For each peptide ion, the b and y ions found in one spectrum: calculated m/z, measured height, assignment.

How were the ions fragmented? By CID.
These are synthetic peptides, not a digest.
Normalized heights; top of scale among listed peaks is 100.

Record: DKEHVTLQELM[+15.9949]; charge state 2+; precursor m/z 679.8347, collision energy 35
mass_to_charge 244.129 I 2 assignment b2
mass_to_charge 279.137 I 22 assignment y2
mass_to_charge 305.153 I 1 assignment b5 2+
mass_to_charge 373.172 I 3 assignment b3
mass_to_charge 408.180 I 8 assignment y3
mass_to_charge 412.219 I 1 assignment b7 2+
mass_to_charge 476.248 I 3 assignment b8 2+
mass_to_charge 510.231 I 20 assignment b4
mass_to_charge 536.238 I 33 assignment y4
mass_to_charge 540.770 I 20 assignment b9 2+
mass_to_charge 558.274 I 4 assignment y9 2+
mass_to_charge 597.312 I 64 assignment b10 2+
mass_to_charge 609.299 I 100 assignment b5
mass_to_charge 622.321 I 30 assignment y10 2+
mass_to_charge 649.323 I 28 assignment y5
mass_to_charge 710.347 I 26 assignment b6
mass_to_charge 750.370 I 61 assignment y6
mass_to_charge 823.431 I 52 assignment b7
mass_to_charge 849.439 I 17 assignment y7
mass_to_charge 951.489 I 46 assignment b8
mass_to_charge 986.498 I 9 assignment y8
mass_to_charge 1080.532 I 38 assignment b9
mass_to_charge 1115.540 I 7 assignment y9
mass_to_charge 1193.616 I 54 assignment b10

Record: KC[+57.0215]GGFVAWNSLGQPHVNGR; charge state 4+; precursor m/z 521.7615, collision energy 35
mass_to_charge 175.119 I 1 assignment y1
mass_to_charge 202.092 I 1 assignment b4 2+
mass_to_charge 223.130 I 1 assignment y4 2+
mass_to_charge 227.126 I 1 assignment y6 3+
mass_to_charge 232.140 I 1 assignment y2
mass_to_charge 275.626 I 1 assignment b5 2+
mass_to_charge 288.819 I 1 assignment y8 3+
mass_to_charge 289.133 I 1 assignment b2
mass_to_charge 325.160 I 9 assignment b6 2+
mass_to_charge 326.514 I 2 assignment y9 3+
mass_to_charge 340.185 I 10 assignment y6 2+
mass_to_charge 346.154 I 2 assignment b3
mass_to_charge 346.183 I 2 assignment y3
mass_to_charge 355.525 I 3 assignment y10 3+
mass_to_charge 360.679 I 26 assignment b7 2+
mass_to_charge 393.539 I 7 assignment y11 3+
mass_to_charge 403.176 I 2 assignment b4
mass_to_charge 404.215 I 9 assignment y7 2+
mass_to_charge 432.725 I 100 assignment y8 2+
mass_to_charge 445.252 I 4 assignment y4
mass_to_charge 453.718 I 55 assignment b8 2+
mass_to_charge 455.565 I 61 assignment y12 3+
mass_to_charge 479.244 I 26 assignment y13 3+
mass_to_charge 489.267 I 50 assignment y9 2+
mass_to_charge 510.740 I 29 assignment b9 2+
mass_to_charge 512.267 I 25 assignment y14 3+
mass_to_charge 532.783 I 68 assignment y10 2+
mass_to_charge 547.265 I 2 assignment b15 3+
mass_to_charge 550.244 I 10 assignment b5
mass_to_charge 554.256 I 24 assignment b10 2+
mass_to_charge 589.805 I 56 assignment y11 2+
mass_to_charge 610.798 I 51 assignment b11 2+
mass_to_charge 637.309 I 3 assignment b18 3+
mass_to_charge 639.308 I 5 assignment b12 2+
mass_to_charge 649.313 I 29 assignment b6
mass_to_charge 652.648 I 7 assignment y18 3+
mass_to_charge 679.363 I 7 assignment y6
mass_to_charge 682.845 I 34 assignment y12 2+
mass_to_charge 703.338 I 5 assignment b13 2+
mass_to_charge 718.363 I 14 assignment y13 2+
mass_to_charge 720.350 I 45 assignment b7
mass_to_charge 751.864 I 1 assignment b14 2+
mass_to_charge 807.422 I 3 assignment y7
mass_to_charge 820.394 I 1 assignment b15 2+
mass_to_charge 841.432 I 1 assignment y15 2+
mass_to_charge 864.443 I 1 assignment y8
mass_to_charge 869.928 I 1 assignment b16 2+
mass_to_charge 869.942 I 1 assignment y16 2+
mass_to_charge 898.453 I 1 assignment y17 2+
mass_to_charge 906.429 I 7 assignment b8
mass_to_charge 926.949 I 1 assignment b17 2+
mass_to_charge 955.460 I 1 assignment b18 2+
mass_to_charge 977.528 I 1 assignment y9
mass_to_charge 1020.472 I 1 assignment b9
mass_to_charge 1107.504 I 1 assignment b10
mass_to_charge 1277.609 I 1 assignment b12

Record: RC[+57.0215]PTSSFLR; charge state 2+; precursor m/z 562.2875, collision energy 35
mass_to_charge 175.119 I 28 assignment y1
mass_to_charge 258.123 I 10 assignment b4 2+
mass_to_charge 288.203 I 4 assignment y2
mass_to_charge 305.171 I 1 assignment y5 2+
mass_to_charge 317.139 I 15 assignment b2
mass_to_charge 345.155 I 2 assignment b6 2+
mass_to_charge 404.222 I 4 assignment y7 2+
mass_to_charge 414.192 I 2 assignment b3
mass_to_charge 418.690 I 10 assignment b7 2+
mass_to_charge 435.271 I 9 assignment y3
mass_to_charge 475.232 I 12 assignment b8 2+
mass_to_charge 484.237 I 13 assignment y8 2+
mass_to_charge 515.240 I 14 assignment b4
mass_to_charge 522.303 I 14 assignment y4
mass_to_charge 602.271 I 9 assignment b5
mass_to_charge 609.336 I 10 assignment y5
mass_to_charge 689.304 I 25 assignment b6
mass_to_charge 710.383 I 8 assignment y6
mass_to_charge 807.436 I 100 assignment y7
mass_to_charge 836.372 I 64 assignment b7
mass_to_charge 949.456 I 78 assignment b8
mass_to_charge 967.467 I 61 assignment y8

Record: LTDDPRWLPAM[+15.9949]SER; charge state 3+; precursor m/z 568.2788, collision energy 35
mass_to_charge 175.119 I 1 assignment y1
mass_to_charge 215.139 I 6 assignment b2
mass_to_charge 269.618 I 1 assignment y4 2+
mass_to_charge 304.162 I 1 assignment y2
mass_to_charge 305.137 I 1 assignment y5 2+
mass_to_charge 330.166 I 1 assignment b3
mass_to_charge 349.677 I 1 assignment b6 2+
mass_to_charge 353.663 I 21 assignment y6 2+
mass_to_charge 391.194 I 2 assignment y3
mass_to_charge 410.205 I 1 assignment y7 2+
mass_to_charge 442.717 I 2 assignment b7 2+
mass_to_charge 445.193 I 22 assignment b4
mass_to_charge 499.259 I 26 assignment b8 2+
mass_to_charge 538.229 I 3 assignment y4
mass_to_charge 542.246 I 1 assignment b5
mass_to_charge 547.785 I 2 assignment b9 2+
mass_to_charge 581.295 I 1 assignment y9 2+
mass_to_charge 583.304 I 1 assignment b10 2+
mass_to_charge 609.266 I 3 assignment y5
mass_to_charge 629.822 I 100 assignment y10 2+
mass_to_charge 656.821 I 1 assignment b11 2+
mass_to_charge 687.335 I 4 assignment y11 2+
mass_to_charge 698.347 I 1 assignment b6
mass_to_charge 700.337 I 1 assignment b12 2+
mass_to_charge 706.319 I 30 assignment y6
mass_to_charge 744.849 I 54 assignment y12 2+
mass_to_charge 795.372 I 16 assignment y13 2+
mass_to_charge 819.403 I 1 assignment y7
mass_to_charge 884.426 I 2 assignment b7
mass_to_charge 997.510 I 7 assignment b8
mass_to_charge 1005.482 I 1 assignment y8
mass_to_charge 1165.600 I 1 assignment b10